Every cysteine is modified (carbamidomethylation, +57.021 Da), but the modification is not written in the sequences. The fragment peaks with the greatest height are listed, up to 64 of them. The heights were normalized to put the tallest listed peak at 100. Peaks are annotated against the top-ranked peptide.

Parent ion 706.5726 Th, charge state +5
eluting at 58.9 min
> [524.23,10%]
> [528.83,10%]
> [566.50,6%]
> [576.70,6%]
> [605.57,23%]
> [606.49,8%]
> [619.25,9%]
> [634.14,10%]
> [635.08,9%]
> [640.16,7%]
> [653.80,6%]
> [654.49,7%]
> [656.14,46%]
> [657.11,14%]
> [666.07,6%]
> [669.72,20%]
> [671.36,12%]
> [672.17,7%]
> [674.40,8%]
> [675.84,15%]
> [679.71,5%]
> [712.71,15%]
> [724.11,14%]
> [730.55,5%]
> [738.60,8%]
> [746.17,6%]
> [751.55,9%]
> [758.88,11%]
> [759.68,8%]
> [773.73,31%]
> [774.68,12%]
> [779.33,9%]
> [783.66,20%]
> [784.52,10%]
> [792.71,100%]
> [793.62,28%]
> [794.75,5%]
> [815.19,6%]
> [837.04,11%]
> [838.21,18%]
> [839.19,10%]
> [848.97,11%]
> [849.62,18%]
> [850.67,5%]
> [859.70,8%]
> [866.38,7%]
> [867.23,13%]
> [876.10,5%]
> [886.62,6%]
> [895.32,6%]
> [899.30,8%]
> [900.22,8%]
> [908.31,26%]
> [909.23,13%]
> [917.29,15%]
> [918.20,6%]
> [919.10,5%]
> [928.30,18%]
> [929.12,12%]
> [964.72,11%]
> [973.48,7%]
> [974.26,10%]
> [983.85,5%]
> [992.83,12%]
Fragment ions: y13^2+ (792.71), y16^2+ +GTL (928.30), y17^2+ +E (992.83), b13^2+ (724.11), b14^2+ +V (773.73), b15^2+ +E (838.21), b17^2+ +GT (917.29), y11^2+ or y17-H2O^3+ (656.14)
Candidates:
* ADNVVLHRPFEPAVEGTLCLTGHHLIFSSRR: 90%
Elemental formula: C156H246N48O44S
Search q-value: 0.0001
Measured neutral mass: 3527.827 Da
Residues whose order the peaks leave open: A1-A13, G16-T17, C19-R31

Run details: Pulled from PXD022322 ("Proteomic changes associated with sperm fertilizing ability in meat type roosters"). The sample was sourced from Gallus gallus. Sperm protein content of fertile (fertility above 70%) and subfertile (below 40%) meat-type roosters was compared by label-free GeLC-MS/MS. The aim was to find proteins linked to sperm fertilizing ability. Experimental condition: material: spermatozoa. The digesting enzyme was trypsin. The spectra were recorded on LTQ Orbitrap Velos. Fragments were measured at unit resolution, so match them within 0.5 m/z.